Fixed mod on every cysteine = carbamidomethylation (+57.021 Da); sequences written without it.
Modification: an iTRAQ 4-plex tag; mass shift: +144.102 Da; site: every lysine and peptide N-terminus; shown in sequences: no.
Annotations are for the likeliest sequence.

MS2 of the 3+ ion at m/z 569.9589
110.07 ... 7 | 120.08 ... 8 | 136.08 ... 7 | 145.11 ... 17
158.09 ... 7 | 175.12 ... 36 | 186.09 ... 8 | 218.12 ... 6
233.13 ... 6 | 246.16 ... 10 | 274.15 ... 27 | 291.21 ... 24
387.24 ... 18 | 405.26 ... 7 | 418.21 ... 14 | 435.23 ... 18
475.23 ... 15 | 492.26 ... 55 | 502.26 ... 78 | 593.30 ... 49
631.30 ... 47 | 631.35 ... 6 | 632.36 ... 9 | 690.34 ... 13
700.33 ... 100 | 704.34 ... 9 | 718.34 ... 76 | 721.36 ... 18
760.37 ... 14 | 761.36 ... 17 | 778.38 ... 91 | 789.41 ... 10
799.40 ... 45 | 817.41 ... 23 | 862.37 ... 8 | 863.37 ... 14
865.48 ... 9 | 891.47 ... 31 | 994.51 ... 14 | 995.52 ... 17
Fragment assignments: y(1) (175.12), y(3) (435.23), y(3)^2 (218.12), y(4) (492.26), y(5) (593.30), y(6) (721.36), y(7) (778.38), y(8) (891.47), b(1) (274.15), b(2) (387.24), b(3) (502.26), b(4) (631.30), b(5) (718.34), b(6) (817.41), y(1)-NH3 (158.09), y(3)-NH3 (418.21), y(4)-NH3 (475.23), y(6)-NH3 (704.34), y(7)-H2O (760.37), y(7)-NH3 (761.36), b(5)-H2O (700.33), b(6)-H2O (799.40), a(1) (246.16), a(5) (690.34), a(6) (789.41), int(GQ) (186.09), imm(Y) (136.08), cleaved tag (145.11)
Top candidate: ELDESVLGQTGPYR (0.99)
Mods: only the fixed ones
Formula: C71[13C]3H118N19[15N]O26
Theoretical neutral mass: 1706.8597 Da
Mass error: -2.8 ppm
Share of listed intensity explained: 87%
Backbone bonds with an ion: 12 of 13
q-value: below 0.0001
Residues whose order the peaks leave open: P12-Y13

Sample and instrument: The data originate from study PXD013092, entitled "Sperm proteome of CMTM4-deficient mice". Sample: Mus musculus. Recorded for this sample: material: sperm; itraq mix: Cmtm4 knockout and wild type. The proteins underwent trypsin digestion. Measured on Q Exactive.